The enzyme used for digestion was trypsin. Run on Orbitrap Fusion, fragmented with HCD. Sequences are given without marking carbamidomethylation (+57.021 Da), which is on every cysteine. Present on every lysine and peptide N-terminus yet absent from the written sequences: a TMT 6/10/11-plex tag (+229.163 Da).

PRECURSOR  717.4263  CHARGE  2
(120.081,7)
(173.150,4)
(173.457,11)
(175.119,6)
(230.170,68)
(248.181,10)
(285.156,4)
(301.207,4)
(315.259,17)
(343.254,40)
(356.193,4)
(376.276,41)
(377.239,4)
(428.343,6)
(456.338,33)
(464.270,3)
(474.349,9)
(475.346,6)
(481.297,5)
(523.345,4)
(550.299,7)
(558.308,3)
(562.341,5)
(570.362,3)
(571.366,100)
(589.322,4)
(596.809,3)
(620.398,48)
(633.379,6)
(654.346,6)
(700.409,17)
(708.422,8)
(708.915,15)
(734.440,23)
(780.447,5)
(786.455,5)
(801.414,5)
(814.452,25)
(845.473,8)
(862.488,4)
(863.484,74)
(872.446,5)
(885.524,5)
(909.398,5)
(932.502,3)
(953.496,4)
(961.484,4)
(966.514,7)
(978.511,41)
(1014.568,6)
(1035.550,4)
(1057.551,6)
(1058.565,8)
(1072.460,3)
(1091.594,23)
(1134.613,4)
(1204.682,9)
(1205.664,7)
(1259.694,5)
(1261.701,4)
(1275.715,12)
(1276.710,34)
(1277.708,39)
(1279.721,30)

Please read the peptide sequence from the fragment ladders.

Neutral mass 1432.838 Da (precursor m/z 717.4263, 2+).

y series (read from the C-terminus; start 19.018, water plus a proton):
y1 376.276: +357.258 = K(+229.16)
y2 523.345: +147.069 = F
y3 620.398: +97.053 = P
y4 734.440: +114.042 = N
y5 863.484: +129.044 = E
y6 978.511: +115.027 = a mass that would fit D
y7 1091.594: +113.083 = L/I
Intact peptide (MH+) less the final y ion: 342.25 = L/I with the terminal +229.16

b series, N-terminal residue first, counted from a proton (1.007):
b1 343.254: +342.247 = L/I with the terminal +229.16
b2 456.338: +113.084 = L/I
b3 571.366: +115.028 = a mass that would fit D
b4 700.409: +129.043 = E
b5 814.452: +114.043 = N
b7 1058.565: +244.113 = a gap that may be F + P, or L/I + M (this step gives no order)
Difference between MH+ less water and the last b ion: 357.27 = K(+229.16)

Sequence with mass gaps: LL(115.028 Da)ENPFK. L is written for L/I.

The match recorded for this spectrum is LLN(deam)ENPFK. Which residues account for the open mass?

N(deam) weighs 115.027, for the gap of 115.028.
Calculated mass 1432.833 Da; observed 1432.838 Da.

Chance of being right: 0.99
Peak assignments: 376.276 = y1 +K; 523.345 = y2 +F; 620.398 = y3 +P; 734.440 = y4 +N; 863.484 = y5 +E; 978.511 = y6 +N(deam); 1091.594 = y7 +L; 343.254 = b1 +L; 456.338 = b2 +L; 571.366 = b3 +N(deam); 700.409 = b4 +E; 814.452 = b5 +N; 1058.565 = b7 +PF; 845.473 = y5-H2O; 961.484 = y6-NH3; 315.259 = a1; 428.343 = a2; 786.455 = a5; 708.422 = parent-H2O^2; 708.915 = parent-NH3^2; 120.081 = imm F; 230.170 = tag ion